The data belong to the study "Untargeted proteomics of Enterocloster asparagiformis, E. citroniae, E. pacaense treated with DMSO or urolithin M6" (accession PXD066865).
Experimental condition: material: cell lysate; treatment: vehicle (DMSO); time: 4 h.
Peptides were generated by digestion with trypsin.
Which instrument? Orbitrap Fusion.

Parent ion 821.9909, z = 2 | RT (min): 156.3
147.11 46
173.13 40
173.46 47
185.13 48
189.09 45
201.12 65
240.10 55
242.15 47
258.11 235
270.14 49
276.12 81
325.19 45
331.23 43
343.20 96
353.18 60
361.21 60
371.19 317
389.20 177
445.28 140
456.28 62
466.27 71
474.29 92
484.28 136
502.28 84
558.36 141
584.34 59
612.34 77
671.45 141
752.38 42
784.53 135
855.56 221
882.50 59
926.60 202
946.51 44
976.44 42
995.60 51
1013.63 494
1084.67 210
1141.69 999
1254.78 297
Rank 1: TSSLLGASAALLLNAIK, 99%
Theoretical neutral mass: 1641.9665 Da
Explained intensity: 87%
Cleavages seen: 14 of 16
From protein: DUF1846 domain-containing protein (WMQ36_18895, A0ABV1D9H9)
Location: 373-389
Species: Enterocloster hominis
Precursor neutral mass: 1641.967 Da
Assignments:
147.11 46 y1
173.13 40 int(SL-CO)
173.46 47 ?
185.13 48 int(AL)
189.09 45 b2
201.12 65 int(SL)
240.10 55 ?
242.15 47 int(LGA)
258.11 235 b3-H2O
270.14 49 ?
276.12 81 b3
325.19 45 ?
331.23 43 y3
343.20 96 int(SAAL)
353.18 60 ?
361.21 60 a4
371.19 317 b4-H2O
389.20 177 b4
445.28 140 y4
456.28 62 ?
466.27 71 ?
474.29 92 a5
484.28 136 b5-H2O
502.28 84 b5
558.36 141 y5
584.34 59 ?
612.34 77 b7-H2O
671.45 141 y6
752.38 42 ?
784.53 135 y7
855.56 221 y8
882.50 59 ?
926.60 202 y9
946.51 44 ?
976.44 42 ?
995.60 51 ?
1013.63 494 y10
1084.67 210 y11
1141.69 999 y12
1254.78 297 y13